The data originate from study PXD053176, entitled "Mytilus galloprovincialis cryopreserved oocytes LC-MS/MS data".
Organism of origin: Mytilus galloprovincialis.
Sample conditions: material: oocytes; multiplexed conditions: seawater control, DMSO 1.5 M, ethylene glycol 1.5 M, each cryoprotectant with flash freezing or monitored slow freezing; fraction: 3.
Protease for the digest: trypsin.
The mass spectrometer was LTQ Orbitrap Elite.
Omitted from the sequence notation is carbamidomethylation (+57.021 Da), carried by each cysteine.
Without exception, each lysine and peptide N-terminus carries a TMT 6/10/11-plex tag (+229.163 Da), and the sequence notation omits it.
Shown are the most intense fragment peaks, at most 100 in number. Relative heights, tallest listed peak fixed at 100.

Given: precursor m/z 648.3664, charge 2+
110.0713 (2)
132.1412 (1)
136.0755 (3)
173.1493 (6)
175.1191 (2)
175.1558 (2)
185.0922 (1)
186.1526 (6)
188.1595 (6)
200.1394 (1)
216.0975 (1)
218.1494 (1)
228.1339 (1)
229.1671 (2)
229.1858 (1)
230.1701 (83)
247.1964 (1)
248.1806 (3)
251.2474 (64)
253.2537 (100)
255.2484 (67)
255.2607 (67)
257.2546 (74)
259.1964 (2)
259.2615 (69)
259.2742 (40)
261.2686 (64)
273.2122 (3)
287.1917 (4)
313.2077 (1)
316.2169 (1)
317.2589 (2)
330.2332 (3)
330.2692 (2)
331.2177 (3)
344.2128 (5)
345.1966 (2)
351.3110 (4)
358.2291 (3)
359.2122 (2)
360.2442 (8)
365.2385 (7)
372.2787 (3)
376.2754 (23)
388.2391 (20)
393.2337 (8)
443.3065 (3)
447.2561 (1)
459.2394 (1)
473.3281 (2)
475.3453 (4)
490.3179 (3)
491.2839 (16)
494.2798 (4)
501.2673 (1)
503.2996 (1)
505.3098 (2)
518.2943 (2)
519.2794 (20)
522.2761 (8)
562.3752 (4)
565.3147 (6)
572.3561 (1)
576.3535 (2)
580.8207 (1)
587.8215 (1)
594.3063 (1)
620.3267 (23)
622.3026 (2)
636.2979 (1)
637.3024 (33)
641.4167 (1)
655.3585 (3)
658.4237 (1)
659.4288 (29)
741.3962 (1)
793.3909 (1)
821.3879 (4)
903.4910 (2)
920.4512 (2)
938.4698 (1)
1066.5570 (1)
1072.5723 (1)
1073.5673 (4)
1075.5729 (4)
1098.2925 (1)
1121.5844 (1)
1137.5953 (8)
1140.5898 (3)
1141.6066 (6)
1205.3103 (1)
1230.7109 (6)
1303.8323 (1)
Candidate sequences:
1. YEDPSVK, 0.90
Chemical formula: C53[13C]8H96N10[15N]2O18 | Monoisotopic mass: 1294.7175 Da | Precursor error: +0.6 ppm | Bond coverage: 6 of 6 | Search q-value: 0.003 | Precursor neutral mass: 1294.718 Da | Order taken from the database: none
Annotation: 230.1701 cleaved tag; 637.3024 b3; 659.4288 y4; 376.2754 y1; 522.2761 b2; 393.2337 b1; 365.2385 a1; 475.3453 y2; 494.2798 a2; 821.3879 b5; 562.3752 y3; 136.0755 immonium Y; 920.4512 b6; 903.4910 y6; 793.3909 a5; 641.4167 y4-18